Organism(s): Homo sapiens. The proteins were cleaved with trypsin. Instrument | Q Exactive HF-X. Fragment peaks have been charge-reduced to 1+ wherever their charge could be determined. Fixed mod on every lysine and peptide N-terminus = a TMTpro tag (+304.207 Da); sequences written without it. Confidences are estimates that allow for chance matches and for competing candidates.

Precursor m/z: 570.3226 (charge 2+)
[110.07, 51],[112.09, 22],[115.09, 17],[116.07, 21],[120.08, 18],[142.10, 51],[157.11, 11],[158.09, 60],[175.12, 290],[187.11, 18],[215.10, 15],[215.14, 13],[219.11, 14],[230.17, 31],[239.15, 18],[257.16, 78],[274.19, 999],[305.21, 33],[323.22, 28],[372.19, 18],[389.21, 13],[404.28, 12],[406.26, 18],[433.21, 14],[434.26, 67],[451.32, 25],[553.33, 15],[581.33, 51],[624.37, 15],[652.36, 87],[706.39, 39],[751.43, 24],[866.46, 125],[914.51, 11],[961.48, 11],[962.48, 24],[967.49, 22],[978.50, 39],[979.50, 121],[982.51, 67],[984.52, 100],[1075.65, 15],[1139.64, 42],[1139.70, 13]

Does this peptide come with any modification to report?
The answer is no.

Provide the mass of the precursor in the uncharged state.
1138.631 Da, found by subtracting 1.00728 from the m/z and multiplying the difference by 2.

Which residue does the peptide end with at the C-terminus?
R, arginine.

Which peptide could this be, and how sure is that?
1. EFAVDVR - secure

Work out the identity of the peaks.
112.09 -> immonium R-NH3, 120.08 -> immonium F, 157.11 -> y1-H2O, 158.09 -> y1-NH3, 175.12 -> y1, 187.11 -> internal VD-CO, 215.10 -> internal VD, 219.11 -> internal FA, 257.16 -> y2-NH3, 274.19 -> y2, 305.21 -> whole tag, 372.19 -> y3-NH3, 389.21 -> y3, 406.26 -> a1, 433.21 -> internal FAVD, 434.26 -> b1, 553.33 -> a2, 581.33 -> b2, 624.37 -> a3, 652.36 -> b3, 706.39 -> y6, 751.43 -> b4, 866.46 -> b5, 1139.64 -> precursor

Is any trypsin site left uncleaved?
No missed sites.